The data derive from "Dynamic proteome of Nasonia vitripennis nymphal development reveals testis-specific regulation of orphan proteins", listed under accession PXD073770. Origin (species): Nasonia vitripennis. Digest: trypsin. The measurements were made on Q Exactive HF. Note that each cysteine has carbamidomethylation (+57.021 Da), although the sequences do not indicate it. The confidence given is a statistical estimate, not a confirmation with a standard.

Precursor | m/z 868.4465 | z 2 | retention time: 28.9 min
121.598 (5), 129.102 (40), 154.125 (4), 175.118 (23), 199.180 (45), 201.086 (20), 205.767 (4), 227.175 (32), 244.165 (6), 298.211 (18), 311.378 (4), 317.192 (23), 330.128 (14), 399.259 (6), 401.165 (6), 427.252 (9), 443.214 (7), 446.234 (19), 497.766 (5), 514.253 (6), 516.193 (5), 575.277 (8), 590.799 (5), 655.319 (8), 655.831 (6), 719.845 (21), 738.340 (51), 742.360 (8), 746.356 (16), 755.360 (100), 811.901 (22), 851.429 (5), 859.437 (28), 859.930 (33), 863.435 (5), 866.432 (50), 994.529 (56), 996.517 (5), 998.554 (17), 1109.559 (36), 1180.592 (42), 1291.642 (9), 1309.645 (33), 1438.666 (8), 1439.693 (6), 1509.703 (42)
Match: LIAEEADKKYEEAAR
Confidence in the match: 0.99
Modified residues: none
Elemental formula: C75H122N20O27
Monoisotopic mass: 1734.8788 Da
Fragment annotation: 175.118 -> y1, 199.180 -> a2, 201.086 -> AE internal, 227.175 -> b2, 298.211 -> b3, 317.192 -> y3, 330.128 -> AEE internal, 399.259 -> a4, 401.165 -> AEEA internal, 427.252 -> b4, 443.214 -> IAEE internal, 446.234 -> y4, 497.766 -> y8^2+, 575.277 -> y5, 590.799 -> y10^2+, 655.319 -> y11^2+, 719.845 -> y12^2+, 738.340 -> y6, 742.360 -> b7, 746.356 -> y13-18^2+, 755.360 -> y13^2+, 811.901 -> y14^2+, 859.437 -> parent-18^2+, 859.930 -> parent-17^2+, 866.432 -> y7, 994.529 -> y8, 998.554 -> b9, 1109.559 -> y9, 1180.592 -> y10, 1309.645 -> y11, 1438.666 -> y12, 1509.703 -> y13